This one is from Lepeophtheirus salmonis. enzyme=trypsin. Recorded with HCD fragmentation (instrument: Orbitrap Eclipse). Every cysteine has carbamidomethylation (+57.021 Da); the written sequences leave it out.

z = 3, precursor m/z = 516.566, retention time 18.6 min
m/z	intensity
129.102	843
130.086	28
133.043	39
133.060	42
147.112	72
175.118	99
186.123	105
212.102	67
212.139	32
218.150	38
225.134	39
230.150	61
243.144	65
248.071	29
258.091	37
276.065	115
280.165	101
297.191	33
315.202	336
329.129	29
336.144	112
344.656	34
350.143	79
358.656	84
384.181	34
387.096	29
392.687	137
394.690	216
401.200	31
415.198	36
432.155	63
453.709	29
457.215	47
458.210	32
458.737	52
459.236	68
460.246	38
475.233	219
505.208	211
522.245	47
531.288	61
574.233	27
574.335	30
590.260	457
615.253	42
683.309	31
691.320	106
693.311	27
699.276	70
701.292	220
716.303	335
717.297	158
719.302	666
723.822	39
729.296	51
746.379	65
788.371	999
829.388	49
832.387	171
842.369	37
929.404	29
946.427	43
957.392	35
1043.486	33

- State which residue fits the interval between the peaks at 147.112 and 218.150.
  The separation is 71.038, consistent with alanine (A) at residue mass 71.037.

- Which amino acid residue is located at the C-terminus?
  Residue: lysine (K).

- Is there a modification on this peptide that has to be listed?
  No modifications to list.

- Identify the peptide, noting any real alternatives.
  TKDCPNIEDCPAK (prob. 0.99)

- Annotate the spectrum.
  y(1) at 147.112, y(2) at 218.150, y(3) at 315.202, y(4) at 475.233, y(5) at 590.260, y(6) at 719.302, y(7) at 832.387, y(8) at 946.427, y(9) at 1043.486, y(9)^2+ at 522.245, y(12)^2+ at 723.822, b(2) at 230.150, b(4) at 505.208, b(6) at 716.303, b(6)^2+ at 358.656, b(7) at 829.388, b(7)^2+ at 415.198, b(12)^2+ at 701.292, y(1)-H2O at 129.102, y(1)-NH3 at 130.086, y(3)-H2O at 297.191, y(4)-NH3 at 458.210, y(8)-NH3 at 929.404, b(2)-H2O at 212.139, b(6)-NH3 at 699.276, b(6)-NH3^2+ at 350.143, PN internal at 212.102, DC-CO internal at 248.071, CP internal at 258.091, DC internal at 276.065, CPA internal at 329.129, immonium C(cam) at 133.043

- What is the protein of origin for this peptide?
  (salmon louse) hypothetical protein (LSAA_262, A0A817FCE1), residues 3562 to 3574; it is shared, with other genes numbering 1.

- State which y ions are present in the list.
  y1, y2, y3, y4, y5, y6, y7, y8, y9 and y12.